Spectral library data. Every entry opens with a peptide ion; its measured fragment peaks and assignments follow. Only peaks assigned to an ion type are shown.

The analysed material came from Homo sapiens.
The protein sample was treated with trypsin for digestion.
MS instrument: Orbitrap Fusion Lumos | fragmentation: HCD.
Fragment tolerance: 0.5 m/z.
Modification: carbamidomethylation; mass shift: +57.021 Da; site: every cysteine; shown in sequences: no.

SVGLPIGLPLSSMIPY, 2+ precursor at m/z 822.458
[182.08,15][y1] [187.09,20][b2] [244.09,58][b3] [279.13,1000][y2] [329.19,53][a4] [357.19,28][b4] [392.23,22][y3] [549.33,17][b6-18] [606.34,26][b7-18] [624.45,28][b7]
[709.50,37][a8] [719.43,42][b8-18] [720.37,20][b8-18 iso1] [737.38,69][b8] [738.46,25][b8 iso1] [1103.64,25][b12-18] [1121.64,35][b12] [1234.69,38][b13-18] [1235.70,19][b13-18 iso1] [1252.65,44][b13]
[1253.61,29][b13 iso1] [1365.82,27][b14] [1366.75,18][b14 iso1]
Confidence: 0.99